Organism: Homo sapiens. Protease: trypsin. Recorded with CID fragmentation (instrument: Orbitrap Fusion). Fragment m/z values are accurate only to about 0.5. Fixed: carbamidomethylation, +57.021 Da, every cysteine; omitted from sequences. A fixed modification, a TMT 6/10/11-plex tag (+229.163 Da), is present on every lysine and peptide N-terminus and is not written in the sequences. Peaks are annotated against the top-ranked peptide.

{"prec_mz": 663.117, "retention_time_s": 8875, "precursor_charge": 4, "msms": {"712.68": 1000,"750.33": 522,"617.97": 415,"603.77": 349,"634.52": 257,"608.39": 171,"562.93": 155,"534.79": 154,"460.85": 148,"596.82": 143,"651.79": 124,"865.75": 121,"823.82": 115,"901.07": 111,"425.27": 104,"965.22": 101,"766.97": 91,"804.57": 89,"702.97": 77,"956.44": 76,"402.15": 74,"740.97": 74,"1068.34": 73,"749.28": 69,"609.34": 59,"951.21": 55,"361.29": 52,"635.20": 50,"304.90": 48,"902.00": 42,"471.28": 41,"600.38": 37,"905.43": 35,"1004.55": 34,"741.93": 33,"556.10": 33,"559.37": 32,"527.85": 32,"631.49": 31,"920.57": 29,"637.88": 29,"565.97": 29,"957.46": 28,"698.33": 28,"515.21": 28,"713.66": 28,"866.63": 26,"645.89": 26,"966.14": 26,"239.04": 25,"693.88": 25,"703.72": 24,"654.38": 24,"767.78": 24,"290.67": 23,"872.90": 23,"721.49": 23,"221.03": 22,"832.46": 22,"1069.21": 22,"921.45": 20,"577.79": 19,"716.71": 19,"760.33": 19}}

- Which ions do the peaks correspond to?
  239.04 (y2) | 402.15 (y3) | 515.21 (y4) | 749.28 (y6) | 905.43 (y7) | 1004.55 (y8) | 865.75 (y14++) | 901.07 (y15++) | 965.22 (y16++) | 471.28 (b2) | 608.39 (b3) | 721.49 (b4) | 425.27 (b5++) | 920.57 (b6) | 460.85 (b6++) | 766.97 (b11++) | 951.21 (b14++) | 634.52 (b14+++) | 1068.34 (b16++) | 712.68 (b16+++) | 750.33 (b17+++) | 804.57 (b18+++) | 832.46 (b5-NH3) | 823.82 (b12++ or b19+++) | 921.45 (b6 iso1)

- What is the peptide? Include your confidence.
  LQHIQAPLSWELVRPHIYGY
Probability: 99%

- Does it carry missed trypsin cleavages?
  There are none.

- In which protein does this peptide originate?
  Thiol S-methyltransferase TMT1A (TMT1A, Q9H8H3), residues 222 to 241.